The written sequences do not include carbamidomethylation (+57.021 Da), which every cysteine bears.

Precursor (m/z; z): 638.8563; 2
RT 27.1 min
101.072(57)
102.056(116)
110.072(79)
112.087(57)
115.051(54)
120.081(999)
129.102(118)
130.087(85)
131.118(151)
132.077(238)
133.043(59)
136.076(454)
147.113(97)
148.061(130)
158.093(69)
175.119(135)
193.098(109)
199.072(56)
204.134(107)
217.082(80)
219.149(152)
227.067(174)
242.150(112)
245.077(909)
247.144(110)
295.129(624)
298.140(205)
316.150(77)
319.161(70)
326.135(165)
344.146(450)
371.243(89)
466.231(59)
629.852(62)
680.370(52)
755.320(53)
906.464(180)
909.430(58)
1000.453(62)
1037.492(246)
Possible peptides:
  ITRPETAYGLR	60%
Explained peaks: 102.056 imm E, 112.087 imm R-NH3, 136.076 imm Y, 158.093 y1-NH3, 175.119 y1, 371.243 b3, 629.852 parent-H2O++, 680.370 y6, 906.464 y8

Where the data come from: Digested with trypsin. Fragmentation was carried out by HCD.